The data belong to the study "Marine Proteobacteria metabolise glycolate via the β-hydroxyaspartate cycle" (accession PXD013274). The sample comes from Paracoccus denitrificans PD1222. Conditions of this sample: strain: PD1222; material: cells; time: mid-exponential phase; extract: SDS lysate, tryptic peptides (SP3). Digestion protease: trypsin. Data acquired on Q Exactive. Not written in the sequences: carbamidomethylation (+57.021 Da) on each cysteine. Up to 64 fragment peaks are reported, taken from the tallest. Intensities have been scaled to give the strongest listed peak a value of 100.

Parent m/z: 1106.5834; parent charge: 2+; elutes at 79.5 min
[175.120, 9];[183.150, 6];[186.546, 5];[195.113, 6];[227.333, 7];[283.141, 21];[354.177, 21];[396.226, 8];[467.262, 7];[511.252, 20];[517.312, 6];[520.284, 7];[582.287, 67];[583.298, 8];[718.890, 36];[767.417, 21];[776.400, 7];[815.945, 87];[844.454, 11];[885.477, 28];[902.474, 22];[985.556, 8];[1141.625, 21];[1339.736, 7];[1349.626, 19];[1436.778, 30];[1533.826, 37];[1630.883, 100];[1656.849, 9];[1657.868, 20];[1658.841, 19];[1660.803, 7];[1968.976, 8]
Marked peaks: y1 +R = 175.120 | y8 = 844.454 | y11 +PSL = 1141.625 | y13 +PT = 1339.736 | y14 +P = 1436.778 | y14^2 = 718.890 | y15 +P = 1533.826 | y15^2 = 767.417 | y16 +P = 1630.883 | y16^2 = 815.945 | b4 = 354.177 | b5 +L = 467.262 | b6 +D = 582.287 | b8 +PP = 776.400 | int PP = 195.113 | int PGQ = 283.141 | int PGQL = 396.226 | int PGQLD = 511.252
Match: APGQLDPPPPTPSLPASLETAR
Match probability: 90%
Modifications: none; Calculated mass: 2211.1535 Da; Precursor error: -0.6 ppm; Matched intensity: 74%; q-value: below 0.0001; Protein: Type I secretion outer membrane protein, TolC family (Pden_2727, A1B5L7); Protein's organism: Paracoccus denitrificans; Order not shown by the fragments: A1-Q4, P10-T11, P12-L14, P15-A21